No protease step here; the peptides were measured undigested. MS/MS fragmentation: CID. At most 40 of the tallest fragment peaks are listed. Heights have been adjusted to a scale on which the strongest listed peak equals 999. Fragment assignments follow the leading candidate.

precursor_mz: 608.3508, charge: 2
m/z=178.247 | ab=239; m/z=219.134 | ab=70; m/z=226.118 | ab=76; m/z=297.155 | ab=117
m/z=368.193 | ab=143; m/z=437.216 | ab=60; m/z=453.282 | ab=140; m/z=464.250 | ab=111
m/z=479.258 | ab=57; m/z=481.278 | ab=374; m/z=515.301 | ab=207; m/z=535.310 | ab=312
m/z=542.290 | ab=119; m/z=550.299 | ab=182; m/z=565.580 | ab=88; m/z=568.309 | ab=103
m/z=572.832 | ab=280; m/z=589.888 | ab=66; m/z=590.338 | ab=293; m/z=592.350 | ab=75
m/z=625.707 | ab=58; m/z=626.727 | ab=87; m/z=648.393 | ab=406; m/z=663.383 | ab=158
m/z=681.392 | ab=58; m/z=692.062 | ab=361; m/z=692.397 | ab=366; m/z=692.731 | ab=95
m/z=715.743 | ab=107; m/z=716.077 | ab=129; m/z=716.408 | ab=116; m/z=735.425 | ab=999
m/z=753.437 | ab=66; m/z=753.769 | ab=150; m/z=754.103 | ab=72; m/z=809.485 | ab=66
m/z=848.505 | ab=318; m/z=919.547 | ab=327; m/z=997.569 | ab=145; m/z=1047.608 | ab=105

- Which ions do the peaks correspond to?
  219.134: y2, 535.310: y5, 648.393: y6, 735.425: y7, 848.505: y8, 919.547: y9, 1047.608: y10, 572.832: y11²⁺, 297.155: b3, 368.193: b4, 481.278: b5, 568.309: b6, 681.392: b7, 809.485: b8, 997.569: b10, 515.301: y10-H2O²⁺, 464.250: b5-NH3, 550.299: b6-H2O, 663.383: b7-H2O, 453.282: a5, 226.118: internal PQ

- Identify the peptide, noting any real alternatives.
  APQALSIKTSSL
Estimated probability: 0.99

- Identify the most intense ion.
  m/z 735.425 is assigned as y7, that is, the last 7 residues (SIKTSSL), charge 1+.